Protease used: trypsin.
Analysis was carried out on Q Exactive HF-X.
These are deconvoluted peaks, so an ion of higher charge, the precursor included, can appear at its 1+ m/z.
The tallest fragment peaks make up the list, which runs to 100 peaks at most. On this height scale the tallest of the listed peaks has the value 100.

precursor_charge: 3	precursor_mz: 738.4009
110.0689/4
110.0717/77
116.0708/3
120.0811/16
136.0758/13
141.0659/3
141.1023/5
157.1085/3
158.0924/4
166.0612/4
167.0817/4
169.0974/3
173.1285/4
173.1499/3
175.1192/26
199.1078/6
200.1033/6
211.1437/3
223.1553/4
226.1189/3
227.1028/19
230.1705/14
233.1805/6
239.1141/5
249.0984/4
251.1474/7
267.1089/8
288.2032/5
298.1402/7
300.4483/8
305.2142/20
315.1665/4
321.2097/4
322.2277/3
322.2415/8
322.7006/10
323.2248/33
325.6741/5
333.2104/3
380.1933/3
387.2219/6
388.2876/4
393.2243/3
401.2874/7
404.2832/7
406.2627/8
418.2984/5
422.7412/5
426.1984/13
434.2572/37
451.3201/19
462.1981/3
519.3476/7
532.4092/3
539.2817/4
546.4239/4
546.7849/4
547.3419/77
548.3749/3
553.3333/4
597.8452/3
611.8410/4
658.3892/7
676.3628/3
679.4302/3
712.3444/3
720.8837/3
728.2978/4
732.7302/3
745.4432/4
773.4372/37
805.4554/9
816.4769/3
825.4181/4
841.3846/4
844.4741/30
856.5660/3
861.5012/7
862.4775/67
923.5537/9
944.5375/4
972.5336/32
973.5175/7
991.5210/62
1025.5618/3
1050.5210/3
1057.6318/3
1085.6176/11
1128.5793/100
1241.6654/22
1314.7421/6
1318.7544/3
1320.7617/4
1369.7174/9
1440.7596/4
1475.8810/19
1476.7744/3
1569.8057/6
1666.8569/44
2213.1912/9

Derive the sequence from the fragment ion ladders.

The precursor at m/z 738.4009 with charge 3+ has a neutral mass of 2212.181 Da.

Beginning at water plus a proton (19.018), read the y ions from the C-terminus:
y1 175.1192: +156.1014 = R
y2 288.2032: +113.0840 = L/I
y3 401.2874: +113.0842 = L/I
y5 658.3892: +257.1018 = a gap that may be A + W, or E + Q (this step gives no order)
y6 805.4554: +147.0662 = F
y7 862.4775: +57.0221 = G
y8 991.5210: +129.0435 = E
y9 1128.5793: +137.0583 = H
y10 1241.6654: +113.0861 = L/I
y11 1369.7174: +128.0520 = Q
y12 1440.7596: +71.0422 = A
y13 1569.8057: +129.0461 = E
y14 1666.8569: +97.0512 = P
Last y -> MH+ (whole peptide): 546.33 = a gap that may be E + L/I, after taking off the terminal +304.21 (this step gives no order)

b series, read from the N-terminus, beginning at a proton (1.007):
b1 434.2572: +433.2499 = E with the terminal +304.21
b2 547.3419: +113.0847 = L/I
b4 773.4372: +226.0953 = a gap that may be E + P (this step gives no order)
b5 844.4741: +71.0369 = A
b6 972.5336: +128.0595 = Q
b7 1085.6176: +113.0840 = L/I

The steps fix (tmtpro)-ELPEAQLHEGF<257.1018>LLR, where a mass stands for residues that they leave open. L stands for leucine or isoleucine, which have the same mass.

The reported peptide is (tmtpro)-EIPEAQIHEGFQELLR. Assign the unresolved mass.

257.1018 Da is QE, whose residues add up to 257.101.
Calculated mass 2212.181 Da; observed 2212.181 Da.

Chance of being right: 0.99
Assigned peaks:
y1	175.1192
y2	288.2032
y3	401.2874
y5	658.3892
y6	805.4554
y7	862.4775
y8	991.5210
y9	1128.5793
y10	1241.6654
y11	1369.7174
y12	1440.7596
y12++	720.8837
y13	1569.8057
y14	1666.8569
b1	434.2572
b2	547.3419
b4	773.4372
b5	844.4741
b6	972.5336
b7	1085.6176
b8++	611.8410
b9++	676.3628
y1-H2O	157.1085
y1-NH3	158.0924
y7-H2O++	422.7412
y8-H2O	973.5175
y14-NH3++	825.4181
a1	406.2627
a2	519.3476
a4	745.4432
a5	816.4769
a6	944.5375
prec-NH3+++	732.7302
prec	2213.1912
int. PE-CO	199.1078
int. AQ	200.1033
int. IP	211.1437
int. PE	227.1028
int. HE-CO	239.1141
int. HE-H2O	249.0984
int. HE	267.1089
int. PEA	298.1402
int. IHE	380.1933
int. PEAQ	426.1984
int. EGFQ	462.1981
int. PEAQI	539.2817
Imm-H	110.0717
Imm-F	120.0811
whole tag	305.2142